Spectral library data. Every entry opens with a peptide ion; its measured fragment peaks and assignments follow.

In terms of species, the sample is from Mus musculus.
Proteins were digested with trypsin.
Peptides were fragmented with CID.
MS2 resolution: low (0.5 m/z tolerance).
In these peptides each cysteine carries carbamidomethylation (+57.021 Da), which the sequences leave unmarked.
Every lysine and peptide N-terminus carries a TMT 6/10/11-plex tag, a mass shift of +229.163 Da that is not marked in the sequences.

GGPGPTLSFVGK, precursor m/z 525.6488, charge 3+
- 266.7 1
- 340.2 2
- 376.2 11 [y1]
- 377.1 2 [y1 iso1]
- 383.7 2
- 396.3 4 [b7-18^2]
- 405.1 2 [b7^2]
- 432.6 4
- 433.2 45 [y2]
- 434.2 5 [y2 iso1]
- 439.9 4
- 448.7 4 [b8^2]
- 456.6 5
- 489.2 2
- 504.1 1
- 507.9 2
- 510.8 1
- 512.6 6
- 513.3 60 [b9-18^2]
- 514.4 2
- 516.6 2
- 519.5 18 [parent-18^3]
- 520.4 1
- 531.2 1
- 532.2 23 [y3]
- 533.3 5 [y3 iso1]
- 543.8 4
- 562.8 2
- 571.8 100 [b10^2]
- 573.1 1
- 600.3 22 [b11^2]
- 679.2 2 [y4]
- 766.2 1
- 799.1 1
- 809.3 1
- 878.3 1
- 896.2 2
Match confidence: 0.99